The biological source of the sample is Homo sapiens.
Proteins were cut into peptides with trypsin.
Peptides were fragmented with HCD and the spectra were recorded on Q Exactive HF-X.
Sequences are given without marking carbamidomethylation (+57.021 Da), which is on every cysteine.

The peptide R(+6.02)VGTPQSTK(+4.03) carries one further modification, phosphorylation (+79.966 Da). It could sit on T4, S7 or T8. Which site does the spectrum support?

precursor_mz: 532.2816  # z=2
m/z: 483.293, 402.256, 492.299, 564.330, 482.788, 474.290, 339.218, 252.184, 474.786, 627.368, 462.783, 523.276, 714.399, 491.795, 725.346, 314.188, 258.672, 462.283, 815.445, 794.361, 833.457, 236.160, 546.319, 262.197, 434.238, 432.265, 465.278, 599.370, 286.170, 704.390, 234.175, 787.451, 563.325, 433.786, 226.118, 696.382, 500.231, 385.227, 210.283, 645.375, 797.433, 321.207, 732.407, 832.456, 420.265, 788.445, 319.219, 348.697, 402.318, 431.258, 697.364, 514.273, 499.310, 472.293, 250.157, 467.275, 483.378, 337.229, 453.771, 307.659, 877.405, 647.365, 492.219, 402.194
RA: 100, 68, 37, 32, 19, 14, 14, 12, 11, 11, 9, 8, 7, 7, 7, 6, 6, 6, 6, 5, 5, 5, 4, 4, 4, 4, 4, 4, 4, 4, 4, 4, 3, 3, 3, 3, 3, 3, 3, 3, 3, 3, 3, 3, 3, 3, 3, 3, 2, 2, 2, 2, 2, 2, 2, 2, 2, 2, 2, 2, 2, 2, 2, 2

R(+6.02)VGT(+79.97)PQSTK(+4.03), with T4 as the site. Ion(s) y(3) at 339.218, y(5) at 564.330 and b(6) at 725.346: match for T4, no match for S7. T4, not T8, is consistent with y(2) at 252.184, y(3) at 339.218 and y(5) at 564.330.

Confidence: 99%
Peak identities:
p-H3PO4^2 483.29
b(4)-H3PO4 402.26
y(5) 564.33
y(3) 339.22
y(2) 252.18
b(6)-H3PO4 627.37
p-H2O^2 523.28
b(7)-H3PO4 714.40
b(6) 725.35
b(6)-H3PO4^2 314.19
b(8)-H3PO4 815.45
b(7)-H2O 794.36
y(5)-H2O 546.32
b(2) 262.20
y(7)-H3PO4 704.39
y(2)-H2O 234.18
internal PQ 226.12
b(4) 500.23
y(3)-H2O 321.21
b(3) 319.22
b(5)-H3PO4 499.31
b(5)-H3PO4^2 250.16
y(4) 467.28
y(6)-H3PO4 647.37